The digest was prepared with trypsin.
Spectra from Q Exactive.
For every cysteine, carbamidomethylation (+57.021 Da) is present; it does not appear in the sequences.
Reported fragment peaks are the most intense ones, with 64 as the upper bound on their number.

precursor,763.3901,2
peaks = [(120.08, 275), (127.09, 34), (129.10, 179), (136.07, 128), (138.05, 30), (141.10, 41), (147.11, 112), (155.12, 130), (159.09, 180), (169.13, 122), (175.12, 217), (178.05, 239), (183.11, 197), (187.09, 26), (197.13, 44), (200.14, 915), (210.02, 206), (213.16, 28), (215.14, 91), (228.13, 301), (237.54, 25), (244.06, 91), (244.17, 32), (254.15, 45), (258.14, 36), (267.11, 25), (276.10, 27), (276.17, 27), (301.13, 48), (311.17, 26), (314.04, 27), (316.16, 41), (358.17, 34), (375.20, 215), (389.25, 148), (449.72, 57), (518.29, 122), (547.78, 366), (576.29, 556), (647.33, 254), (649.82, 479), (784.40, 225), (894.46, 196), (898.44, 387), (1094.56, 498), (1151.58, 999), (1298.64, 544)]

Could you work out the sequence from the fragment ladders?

The precursor appears at m/z 763.3901 with charge 2+; its neutral mass is 1524.766 Da.

y series from the C-terminal end, starting value H2O + H+ (19.018):
y1 175.12: +156.10 = R
y2 276.17: +101.05 = T
y3 389.25: +113.08 = L/I
y4 518.29: +129.04 = E
y5 647.33: +129.04 = E
y6 784.40: +137.07 = H
y7 898.44: +114.04 = N
y9 1094.56: +196.12 = a gap that may be P + V (this step gives no order)
y10 1151.58: +57.02 = G
y11 1298.64: +147.06 = F
Final y -> MH+: 227.13 = a gap that may be A + R, or L/I + N, or Q + V (this step gives no order)

b ions, from the N-terminus, starting at a proton (1.007):
b2 228.13: +227.12 = a gap that may be A + R, or L/I + N, or Q + V (this step gives no order)
b3 375.20: +147.07 = F

Reading, N- to C-terminus: <227.12>FG<196.12>NHEELTR (unresolved stretches are given as masses). Any L could be I.

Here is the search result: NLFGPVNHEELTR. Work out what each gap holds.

NL accounts for the 227.12 gap (calc. 227.127).
PV accounts for the 196.12 gap (calc. 196.121).
Its calculated mass is 1524.768 Da, and the precursor gives 1524.766.

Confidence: confident, 99%
Peak identities: 175.12 y1; 276.17 y2; 389.25 y3; 518.29 y4; 647.33 y5; 784.40 y6; 898.44 y7; 449.72 y7++; 1094.56 y9; 547.78 y9++; 1151.58 y10; 576.29 y10++; 1298.64 y11; 649.82 y11++; 228.13 b2; 375.20 b3; 358.17 b3-NH3; 200.14 a2; 169.13 int(PV-CO); 197.13 int(PV); 215.14 int(LT); 254.15 int(GPV); 267.11 int(HE); 311.17 int(PVN); 120.08 immonium F